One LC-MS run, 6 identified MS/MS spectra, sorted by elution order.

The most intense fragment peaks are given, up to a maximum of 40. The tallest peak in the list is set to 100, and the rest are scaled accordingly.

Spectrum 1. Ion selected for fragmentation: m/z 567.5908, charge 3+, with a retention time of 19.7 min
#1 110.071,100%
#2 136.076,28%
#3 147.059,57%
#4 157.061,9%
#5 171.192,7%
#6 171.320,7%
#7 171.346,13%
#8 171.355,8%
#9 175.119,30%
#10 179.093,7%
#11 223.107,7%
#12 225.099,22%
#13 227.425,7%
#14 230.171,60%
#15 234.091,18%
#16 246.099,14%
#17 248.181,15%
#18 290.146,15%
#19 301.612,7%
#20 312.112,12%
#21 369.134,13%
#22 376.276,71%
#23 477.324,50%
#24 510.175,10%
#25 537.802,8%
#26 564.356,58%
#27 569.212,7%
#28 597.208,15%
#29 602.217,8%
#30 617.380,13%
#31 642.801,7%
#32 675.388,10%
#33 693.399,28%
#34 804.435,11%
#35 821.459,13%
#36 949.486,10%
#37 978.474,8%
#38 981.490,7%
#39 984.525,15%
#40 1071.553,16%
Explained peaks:
  376.276 y1
  477.324 y2
  564.356 y3
  693.399 y4
  821.459 y5
  984.525 y6
  1071.553 y7
  569.212 b9²⁺
  675.388 y4-H2O
  804.435 y5-NH3
  147.059 a1
  234.091 a2
  225.099 int HS
  312.112 int C[+71.0371]H
  369.134 int GC[+71.0371]H
  110.071 imm(H)
  136.076 imm(Y)
  230.171 whole tag
Peptide matches:
1) C[+71.0371]SGC[+71.0371]HSYQESTK[+229.1629] (prob. 0.90)
Protein's organism: Homo sapiens
Neutral mass: 1699.751 Da

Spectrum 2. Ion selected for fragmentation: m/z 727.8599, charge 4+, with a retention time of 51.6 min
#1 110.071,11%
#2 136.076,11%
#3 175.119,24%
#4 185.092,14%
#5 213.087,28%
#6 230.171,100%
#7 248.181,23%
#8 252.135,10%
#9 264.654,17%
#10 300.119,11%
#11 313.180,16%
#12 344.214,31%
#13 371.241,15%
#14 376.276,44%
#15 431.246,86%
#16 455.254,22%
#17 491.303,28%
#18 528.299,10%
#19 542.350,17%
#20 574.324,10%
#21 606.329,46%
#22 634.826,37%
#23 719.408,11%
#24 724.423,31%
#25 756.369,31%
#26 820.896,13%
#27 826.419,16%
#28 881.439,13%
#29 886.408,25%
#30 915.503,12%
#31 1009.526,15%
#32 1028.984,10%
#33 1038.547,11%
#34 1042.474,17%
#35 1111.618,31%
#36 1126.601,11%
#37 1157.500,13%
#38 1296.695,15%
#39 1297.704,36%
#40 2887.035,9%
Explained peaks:
  175.119 y1
  371.241 y3
  634.826 y12²⁺
  756.369 y15²⁺
  820.896 y16²⁺
  886.408 y17²⁺
  1028.984 y20²⁺
  431.246 b2
  528.299 b3
  724.423 b5
  1038.547 b8
  1009.526 y10-NH3
  230.171 whole tag
Peptide matches:
1) (+229.16)-SNPPVQGEVMEGADNQGAGEQGRPVR (prob. 0.90)
Molecular formula: C116[13C]4H195N38[15N]O43S
Calculated monoisotopic mass: 2907.4096 Da
Protein's organism: Homo sapiens
Neutral mass: 2907.410 Da
Cleavage: one end was not made by the enzyme
Residues the ladder does not order: S1-N2, P4-V5, G7-E8, G12-D14, N15-R23, P24-V25

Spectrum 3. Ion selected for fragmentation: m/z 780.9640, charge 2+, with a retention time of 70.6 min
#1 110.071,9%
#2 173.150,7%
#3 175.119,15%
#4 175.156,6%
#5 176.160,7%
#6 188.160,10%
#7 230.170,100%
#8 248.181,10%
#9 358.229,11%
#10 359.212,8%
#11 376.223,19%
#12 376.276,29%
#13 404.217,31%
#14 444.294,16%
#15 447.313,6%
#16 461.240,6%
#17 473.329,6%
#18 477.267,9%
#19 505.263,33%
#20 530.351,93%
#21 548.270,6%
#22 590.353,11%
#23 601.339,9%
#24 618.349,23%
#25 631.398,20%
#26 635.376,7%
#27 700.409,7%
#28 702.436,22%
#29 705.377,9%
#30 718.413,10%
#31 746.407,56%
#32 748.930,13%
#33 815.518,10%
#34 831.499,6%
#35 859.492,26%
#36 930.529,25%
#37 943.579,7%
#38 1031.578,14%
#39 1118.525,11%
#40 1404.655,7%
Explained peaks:
  376.276 y1
  530.351 y3
  631.398 y4
  702.436 y5
  815.518 y6
  943.579 y7
  404.217 b1
  505.263 b2
  618.349 b3
  746.407 b4
  859.492 b5
  930.529 b6
  1031.578 b7
  376.223 a1
  477.267 a2
  590.353 a3
  718.413 a4
  831.499 a5
  230.170 whole tag
Peptide matches:
1) [+229.1629]-C[+71.0371]TIQIATPGK[+229.1629] (prob. 0.90)
Protein's organism: Homo sapiens
Neutral mass: 1559.913 Da

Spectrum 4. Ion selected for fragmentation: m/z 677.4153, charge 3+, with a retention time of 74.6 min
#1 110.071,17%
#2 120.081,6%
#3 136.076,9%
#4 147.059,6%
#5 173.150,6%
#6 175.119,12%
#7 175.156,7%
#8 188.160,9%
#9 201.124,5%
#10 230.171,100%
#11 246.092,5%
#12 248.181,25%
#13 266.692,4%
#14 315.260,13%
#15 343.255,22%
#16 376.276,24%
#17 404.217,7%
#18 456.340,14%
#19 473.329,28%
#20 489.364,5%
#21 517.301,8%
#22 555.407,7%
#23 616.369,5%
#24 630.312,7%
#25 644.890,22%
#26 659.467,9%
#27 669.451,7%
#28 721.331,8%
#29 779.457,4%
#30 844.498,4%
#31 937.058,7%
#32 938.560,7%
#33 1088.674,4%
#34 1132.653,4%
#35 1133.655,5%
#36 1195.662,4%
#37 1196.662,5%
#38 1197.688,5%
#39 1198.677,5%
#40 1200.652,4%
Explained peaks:
  376.276 y1
  473.329 y2
  1088.674 y5
  844.498 y10²⁺
  343.255 b1
  456.340 b2
  555.407 b3
  669.451 b4
  1200.652 b8
  779.457 b9²⁺
  315.260 a1
  230.171 whole tag
Peptide matches:
1) [+229.1629]-IIVNC[+71.0371]VEEK[+229.1629]PK[+229.1629] (prob. 0.90)
Protein's organism: Homo sapiens
Neutral mass: 2029.224 Da

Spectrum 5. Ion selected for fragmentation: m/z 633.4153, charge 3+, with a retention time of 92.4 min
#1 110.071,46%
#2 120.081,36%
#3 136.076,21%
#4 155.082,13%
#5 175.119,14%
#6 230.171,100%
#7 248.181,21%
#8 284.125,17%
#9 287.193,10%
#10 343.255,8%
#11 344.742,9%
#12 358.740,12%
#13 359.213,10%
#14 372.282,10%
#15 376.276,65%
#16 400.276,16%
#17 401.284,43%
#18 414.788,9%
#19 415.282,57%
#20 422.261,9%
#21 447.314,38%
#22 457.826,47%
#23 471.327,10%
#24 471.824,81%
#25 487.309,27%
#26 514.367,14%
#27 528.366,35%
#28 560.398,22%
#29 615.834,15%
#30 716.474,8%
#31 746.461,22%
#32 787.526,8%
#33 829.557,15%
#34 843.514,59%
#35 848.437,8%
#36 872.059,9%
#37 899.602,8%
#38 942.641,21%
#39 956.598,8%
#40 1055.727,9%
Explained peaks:
  376.276 y1
  746.461 y4
  843.514 y5
  422.261 y5²⁺
  956.598 y6
  359.213 b1
  716.474 b2
  358.740 b2²⁺
  829.557 b3
  415.282 b3²⁺
  942.641 b4
  471.824 b4²⁺
  1055.727 b5
  528.366 b5²⁺
  487.309 y2-NH3
  230.171 whole tag
Peptide matches:
1) (+229.16)-EK(+229.16)IIIPEIQK(+229.16) (prob. 0.99)
Molecular formula: C80[13C]12H159N16[15N]3O22
Calculated monoisotopic mass: 1897.2221 Da
Protein's organism: Homo sapiens
Neutral mass: 1897.224 Da
Cleavage: one end was not made by the enzyme
Residues the ladder does not order: E7-Q9

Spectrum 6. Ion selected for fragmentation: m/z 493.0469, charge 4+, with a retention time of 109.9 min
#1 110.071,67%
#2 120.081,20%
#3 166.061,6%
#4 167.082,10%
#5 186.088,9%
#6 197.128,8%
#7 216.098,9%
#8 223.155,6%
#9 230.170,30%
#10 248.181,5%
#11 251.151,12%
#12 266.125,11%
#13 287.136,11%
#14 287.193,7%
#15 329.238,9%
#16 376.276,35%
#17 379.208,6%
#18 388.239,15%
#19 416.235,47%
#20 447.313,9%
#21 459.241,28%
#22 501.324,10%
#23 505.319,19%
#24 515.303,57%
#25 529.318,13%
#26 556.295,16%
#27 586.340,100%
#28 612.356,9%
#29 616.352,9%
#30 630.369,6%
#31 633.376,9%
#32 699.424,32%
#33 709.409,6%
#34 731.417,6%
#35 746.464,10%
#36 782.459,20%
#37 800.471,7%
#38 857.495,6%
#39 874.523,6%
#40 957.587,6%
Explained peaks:
  376.276 y1
  505.319 y2
  633.376 y3
  746.464 y4
  874.523 y5
  287.193 b1
  416.235 b2
  529.318 b3
  630.369 b4
  731.417 b5
  957.587 b7
  616.352 y3-NH3
  857.495 y5-NH3
  612.356 b4-H2O
  388.239 a2
  501.324 a3
  379.208 int IHQ
  110.071 imm(H)
  230.170 whole tag
Peptide matches:
1) (+229.16)-GELTTLIHQLQEK(+229.16) isolated at M+1 (prob. 0.99)
Molecular formula: C82[13C]8H152N20[15N]2O26
Calculated monoisotopic mass: 1967.1457 Da
Protein's organism: Homo sapiens
Neutral mass: 1968.158 Da (M+1 peak)
Residues the ladder does not order: none

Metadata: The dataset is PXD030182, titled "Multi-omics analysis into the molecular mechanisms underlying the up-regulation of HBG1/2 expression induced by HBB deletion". Material from Homo sapiens was analysed. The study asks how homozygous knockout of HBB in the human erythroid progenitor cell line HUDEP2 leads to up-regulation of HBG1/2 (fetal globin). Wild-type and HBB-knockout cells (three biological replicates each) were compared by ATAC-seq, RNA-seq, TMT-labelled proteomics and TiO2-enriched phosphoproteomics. FASP trypsin digestion, 6-plex TMT labelling, HPLC peptide fractionation, TiO2 phosphopeptide enrichment; nano-LC (EASY-nLC 1000) C18 gradient with formic acid/acetonitrile, Orbitrap Exploris 480, DDA top-15 HCD. The enzyme used for digestion was trypsin. Precursor fragmentation: HCD.